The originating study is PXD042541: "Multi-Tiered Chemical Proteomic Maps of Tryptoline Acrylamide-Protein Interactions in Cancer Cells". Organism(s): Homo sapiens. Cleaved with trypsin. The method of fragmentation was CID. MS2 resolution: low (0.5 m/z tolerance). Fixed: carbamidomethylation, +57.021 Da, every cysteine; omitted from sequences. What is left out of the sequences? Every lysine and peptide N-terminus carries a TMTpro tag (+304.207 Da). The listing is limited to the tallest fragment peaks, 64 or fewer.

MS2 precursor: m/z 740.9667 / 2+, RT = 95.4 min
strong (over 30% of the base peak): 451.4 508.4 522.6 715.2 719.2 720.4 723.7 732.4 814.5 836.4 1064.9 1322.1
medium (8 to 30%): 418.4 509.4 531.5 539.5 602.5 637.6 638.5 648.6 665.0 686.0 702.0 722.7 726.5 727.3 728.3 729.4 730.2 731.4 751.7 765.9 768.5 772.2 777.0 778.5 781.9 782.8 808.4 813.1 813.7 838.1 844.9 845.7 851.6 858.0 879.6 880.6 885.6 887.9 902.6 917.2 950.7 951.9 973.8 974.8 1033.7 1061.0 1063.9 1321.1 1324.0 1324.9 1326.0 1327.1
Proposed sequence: LLAELEGK
Estimated confidence: 99%
Precursor error: +2.1 ppm
Matched intensity: 21%
Source protein: TNF receptor-associated factor 1 (TRAF1, Q13077)
Species: Homo sapiens
Neutral mass: 1479.919 Da
Marked peaks: [(451.4, "y1+ +K"), (508.4, "y2+ +G"), (637.6, "y3+ +E"), (879.6, "y5+ +EL"), (950.7, "y6+ +A"), (1063.9, "y7+ +L"), (418.4, "b1+ +L"), (531.5, "b2+ +L"), (602.5, "b3+ +A"), (973.8, "b6+ +ELE"), (732.4, "p-H2O++"), (509.4, "y2+ 13C")]